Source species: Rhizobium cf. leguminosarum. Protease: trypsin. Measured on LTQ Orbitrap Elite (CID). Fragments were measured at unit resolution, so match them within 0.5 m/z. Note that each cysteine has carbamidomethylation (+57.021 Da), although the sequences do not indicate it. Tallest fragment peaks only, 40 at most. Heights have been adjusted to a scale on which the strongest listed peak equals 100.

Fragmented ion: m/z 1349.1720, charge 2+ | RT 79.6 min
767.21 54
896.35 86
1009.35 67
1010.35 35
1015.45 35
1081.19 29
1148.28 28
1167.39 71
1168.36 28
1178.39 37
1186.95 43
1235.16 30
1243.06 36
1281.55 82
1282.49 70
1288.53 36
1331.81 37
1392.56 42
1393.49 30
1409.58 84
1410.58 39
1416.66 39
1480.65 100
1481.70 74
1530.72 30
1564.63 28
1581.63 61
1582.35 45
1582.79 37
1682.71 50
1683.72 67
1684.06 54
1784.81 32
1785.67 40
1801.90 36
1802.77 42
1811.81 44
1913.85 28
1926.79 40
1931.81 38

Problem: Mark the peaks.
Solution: 767.21 y6, 896.35 y7, 1009.35 y8, 1010.35 y8+i, 1015.45 b9, 1167.39 y10, 1168.36 y10+i, 1186.95 y21(2+), 1243.06 y22(2+), 1281.55 y11, 1282.49 y11+i, 1288.53 b12, 1409.58 y12, 1410.58 y12+i, 1416.66 b13, 1480.65 y13, 1481.70 y13+i, 1530.72 b14, 1564.63 y14-NH3, 1581.63 y14, 1682.71 y15, 1801.90 b17, 1802.77 b17+i, 1811.81 y16, 1913.85 b18-NH3

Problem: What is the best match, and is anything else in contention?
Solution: LVIFNANNETTAQNSAIETYVQEK - very high

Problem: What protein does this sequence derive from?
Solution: Sugar ABC transporter substrate-binding protein (A4U53_25210, A0A179BN58, Rhizobium leguminosarum), residues 65 to 88; it is shared, with other genes numbering 16.

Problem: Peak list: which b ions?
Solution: b9, b12, b13, b14 and b17.

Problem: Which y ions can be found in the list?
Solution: y6, y7, y8, y10, y11, y12, y13, y14, y15, y16, y21 and y22.

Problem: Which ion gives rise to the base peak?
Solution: The ion at m/z 1480.65 is y13, corresponding to the last 13 residues (AQNSAIETYVQEK), charge 1+.